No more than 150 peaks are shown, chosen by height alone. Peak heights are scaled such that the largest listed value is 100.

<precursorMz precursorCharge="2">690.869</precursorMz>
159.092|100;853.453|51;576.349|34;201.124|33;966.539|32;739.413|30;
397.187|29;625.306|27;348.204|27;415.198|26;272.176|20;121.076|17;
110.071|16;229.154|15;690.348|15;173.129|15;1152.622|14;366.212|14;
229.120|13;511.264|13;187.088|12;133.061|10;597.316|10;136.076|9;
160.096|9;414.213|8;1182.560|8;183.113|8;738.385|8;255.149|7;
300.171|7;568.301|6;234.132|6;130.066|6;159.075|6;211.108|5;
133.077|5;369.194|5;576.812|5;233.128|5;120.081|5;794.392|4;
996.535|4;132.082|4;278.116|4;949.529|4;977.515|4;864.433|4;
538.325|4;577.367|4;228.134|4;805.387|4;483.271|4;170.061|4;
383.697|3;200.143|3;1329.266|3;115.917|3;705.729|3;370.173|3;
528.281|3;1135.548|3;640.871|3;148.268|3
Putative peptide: EVWLNYPLHPL, probability 0.99
Modifications: none
Molecular formula: C68H97N15O16
Calculated mass: 1379.7238 Da
Explained intensity: 69%
Bond coverage: 7 of 10
Protein's organism: Homo sapiens
Neutral mass: 1379.723 Da
Peptide ends: one end was not made by the enzyme
Fragment ions:
y2+: 229.154
y3+: 366.212
y5+: 576.349
y6+: 739.413
y7+: 853.453
y8+: 966.539
y9+: 1152.622
y9++: 576.812
b2+: 229.120
b3+: 415.198
b4+: 528.281
b6+: 805.387
y3-H2O+: 348.204
y9-NH3++: 568.301
b2-H2O+: 211.108
b3-H2O+: 397.187
b9-NH3+: 1135.548
a2+: 201.124
internal LN: 228.134
internal WL-CO: 272.176
internal WL: 300.171
internal WLN: 414.213
internal YPLH: 511.264
Imm-H: 110.071
Imm-Y: 136.076
Imm-W: 159.092
Imm-W iso1: 160.096

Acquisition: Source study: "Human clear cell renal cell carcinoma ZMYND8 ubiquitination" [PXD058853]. Organism of origin: Homo sapiens. Conditions of this sample: strain: HEK293T; material: cell lysate immunoprecipitate; genotype: overexpression of tagged ZMYND8, ubiquitin and SPOP. The digesting enzyme was trypsin. Acquisition was done on LTQ Orbitrap Elite. Charge deconvolution was applied to those fragments whose charge was readable.